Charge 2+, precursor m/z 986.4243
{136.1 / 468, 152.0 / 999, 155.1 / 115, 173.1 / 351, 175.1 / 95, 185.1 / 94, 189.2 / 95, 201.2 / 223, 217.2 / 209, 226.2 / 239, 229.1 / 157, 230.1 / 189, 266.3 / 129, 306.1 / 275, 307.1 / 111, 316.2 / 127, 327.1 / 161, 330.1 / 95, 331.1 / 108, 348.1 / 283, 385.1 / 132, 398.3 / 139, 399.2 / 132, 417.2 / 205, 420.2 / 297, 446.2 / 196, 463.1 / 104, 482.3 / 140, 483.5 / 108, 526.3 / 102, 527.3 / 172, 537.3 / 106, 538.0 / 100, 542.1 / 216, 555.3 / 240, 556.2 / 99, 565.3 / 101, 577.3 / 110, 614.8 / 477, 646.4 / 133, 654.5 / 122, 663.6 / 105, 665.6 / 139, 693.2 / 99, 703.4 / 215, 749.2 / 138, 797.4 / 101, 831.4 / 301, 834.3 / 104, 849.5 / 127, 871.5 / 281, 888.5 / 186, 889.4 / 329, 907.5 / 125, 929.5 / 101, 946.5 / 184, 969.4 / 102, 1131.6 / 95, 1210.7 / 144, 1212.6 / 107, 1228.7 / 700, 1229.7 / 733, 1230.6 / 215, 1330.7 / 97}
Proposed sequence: SIDTQTPGGADKGS[+79.9663]NNSSR
Est. probability: 90%
PTMs: phosphorylation on S14 | Molecular formula: C73H123N26O36P | Monoisotopic mass: 1970.8331 Da | Precursor mass error: +0.5 ppm | Explained intensity: 41% | Bonds covered: 8 of 18 | Protein's organism: Mus musculus | Precursor neutral mass: 1970.834 Da
Labelled peaks:
{136.1 / 468 = n/a, 152.0 / 999 = n/a, 155.1 / 115 = n/a, 173.1 / 351 = a2, 175.1 / 95 = y1, 185.1 / 94 = n/a, 189.2 / 95 = n/a, 201.2 / 223 = b2, 217.2 / 209 = n/a, 226.2 / 239 = n/a, 229.1 / 157 = n/a, 230.1 / 189 = n/a, 266.3 / 129 = n/a, 306.1 / 275 = n/a, 307.1 / 111 = n/a, 316.2 / 127 = b3, 327.1 / 161 = n/a, 330.1 / 95 = n/a, 331.1 / 108 = n/a, 348.1 / 283 = n/a, 385.1 / 132 = n/a, 398.3 / 139 = n/a, 399.2 / 132 = n/a, 417.2 / 205 = b4, 420.2 / 297 = n/a, 446.2 / 196 = y4-NH3, 463.1 / 104 = y4, 482.3 / 140 = n/a, 483.5 / 108 = n/a, 526.3 / 102 = n/a, 527.3 / 172 = b5-H2O, 537.3 / 106 = n/a, 538.0 / 100 = y11-H3PO4²⁺, 542.1 / 216 = n/a, 555.3 / 240 = n/a, 556.2 / 99 = n/a, 565.3 / 101 = n/a, 577.3 / 110 = y5, 614.8 / 477 = y13-H3PO4²⁺ or b13²⁺, 646.4 / 133 = b6 or y6-H3PO4, 654.5 / 122 = n/a, 663.6 / 105 = n/a, 665.6 / 139 = y14-H3PO4²⁺, 693.2 / 99 = n/a, 703.4 / 215 = y7-H3PO4, 749.2 / 138 = n/a, 797.4 / 101 = n/a, 831.4 / 301 = y8-H3PO4, 834.3 / 104 = n/a, 849.5 / 127 = n/a, 871.5 / 281 = n/a, 888.5 / 186 = n/a, 889.4 / 329 = n/a, 907.5 / 125 = n/a, 929.5 / 101 = y8, 946.5 / 184 = y9-H3PO4, 969.4 / 102 = n/a, 1131.6 / 95 = y12-H3PO4, 1210.7 / 144 = b13-H2O, 1212.6 / 107 = y12-NH3, 1228.7 / 700 = b13 or y13-H3PO4, 1229.7 / 733 = y12, 1230.6 / 215 = y12 M+1, 1330.7 / 97 = n/a}

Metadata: The specimen is from Mus musculus. Spectra were acquired on Orbitrap Fusion Lumos. Fragment tolerance: 0.5 m/z.